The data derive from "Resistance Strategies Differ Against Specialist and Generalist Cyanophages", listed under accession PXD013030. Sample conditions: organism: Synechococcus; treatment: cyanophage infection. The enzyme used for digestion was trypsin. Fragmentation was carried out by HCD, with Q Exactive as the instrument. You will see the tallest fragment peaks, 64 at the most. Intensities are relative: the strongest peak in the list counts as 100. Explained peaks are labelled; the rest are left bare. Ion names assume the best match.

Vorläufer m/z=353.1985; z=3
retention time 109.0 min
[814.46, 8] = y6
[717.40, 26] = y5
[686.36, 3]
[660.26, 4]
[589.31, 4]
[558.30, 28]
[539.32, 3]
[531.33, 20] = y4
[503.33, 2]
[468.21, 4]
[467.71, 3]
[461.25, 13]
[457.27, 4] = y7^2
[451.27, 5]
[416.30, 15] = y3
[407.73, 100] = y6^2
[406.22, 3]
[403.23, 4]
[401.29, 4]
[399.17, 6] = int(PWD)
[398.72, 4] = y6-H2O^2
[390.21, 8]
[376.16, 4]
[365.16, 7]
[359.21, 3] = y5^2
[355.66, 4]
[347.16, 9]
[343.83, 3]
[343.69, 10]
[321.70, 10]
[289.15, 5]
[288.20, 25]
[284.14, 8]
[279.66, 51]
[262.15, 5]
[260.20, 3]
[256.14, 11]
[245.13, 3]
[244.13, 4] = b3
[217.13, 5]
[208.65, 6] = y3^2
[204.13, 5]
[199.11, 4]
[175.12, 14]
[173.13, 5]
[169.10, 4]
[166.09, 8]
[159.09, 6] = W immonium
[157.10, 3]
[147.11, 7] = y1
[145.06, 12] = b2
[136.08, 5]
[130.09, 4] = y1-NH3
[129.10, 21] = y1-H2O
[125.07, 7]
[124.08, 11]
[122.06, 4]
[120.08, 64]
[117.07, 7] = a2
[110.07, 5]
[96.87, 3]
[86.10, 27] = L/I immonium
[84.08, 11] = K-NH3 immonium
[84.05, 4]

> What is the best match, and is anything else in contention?
SGVPWDLRK [very high]

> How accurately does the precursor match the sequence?
Theory gives m/z 353.1978; the error is then +1.9 ppm.